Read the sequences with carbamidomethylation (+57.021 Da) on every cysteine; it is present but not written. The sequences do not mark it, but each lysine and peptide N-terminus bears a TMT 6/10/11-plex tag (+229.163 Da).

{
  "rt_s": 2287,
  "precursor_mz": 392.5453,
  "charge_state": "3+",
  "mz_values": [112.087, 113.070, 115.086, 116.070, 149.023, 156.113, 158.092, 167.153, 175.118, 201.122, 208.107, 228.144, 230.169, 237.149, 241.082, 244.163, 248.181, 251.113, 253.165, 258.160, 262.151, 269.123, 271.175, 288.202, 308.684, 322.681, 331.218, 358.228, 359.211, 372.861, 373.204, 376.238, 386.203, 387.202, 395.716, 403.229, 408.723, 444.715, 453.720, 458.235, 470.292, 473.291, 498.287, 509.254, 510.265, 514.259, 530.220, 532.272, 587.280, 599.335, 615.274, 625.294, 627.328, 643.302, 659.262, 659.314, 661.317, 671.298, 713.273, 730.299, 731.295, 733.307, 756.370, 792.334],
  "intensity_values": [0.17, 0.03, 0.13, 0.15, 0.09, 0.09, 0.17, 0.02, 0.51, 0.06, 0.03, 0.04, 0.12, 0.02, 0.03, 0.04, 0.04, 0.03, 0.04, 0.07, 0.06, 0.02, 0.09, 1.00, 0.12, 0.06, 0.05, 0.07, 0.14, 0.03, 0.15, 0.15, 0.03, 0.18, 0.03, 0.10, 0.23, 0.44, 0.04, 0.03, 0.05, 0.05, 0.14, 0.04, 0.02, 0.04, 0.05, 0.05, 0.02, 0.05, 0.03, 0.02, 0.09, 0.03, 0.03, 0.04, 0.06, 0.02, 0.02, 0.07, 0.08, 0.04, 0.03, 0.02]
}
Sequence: EREEDLR
Probability: 99%
Error: -0.4 ppm
Backbone bonds with an ion: 6 of 6
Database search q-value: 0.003
Measured neutral mass: 1174.614 Da
Order taken from the database: none
Matched peaks:
  112.09 immonium R-NH3
  158.09 y1-NH3
  175.12 y1
  230.17 cleaved tag
  258.16 b2²⁺
  271.18 y2-NH3
  288.20 y2
  322.68 b3²⁺
  331.22 a1
  359.21 b1
  386.20 y3-NH3
  387.20 b4²⁺
  403.23 y3
  444.72 b5²⁺
  498.29 b2-NH3
  514.26 y4-H2O
  530.22 int(REED)
  532.27 y4
  627.33 b3-NH3
  643.30 y5-H2O
  661.32 y5
  756.37 b4-NH3

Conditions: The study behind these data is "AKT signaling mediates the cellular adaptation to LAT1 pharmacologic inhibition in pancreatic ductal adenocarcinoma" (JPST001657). Taxonomy: Homo sapiens. Recorded for this sample: strain: MIA PaCa-2; material: cells. Digest: trypsin. Spectrometer: Q Exactive.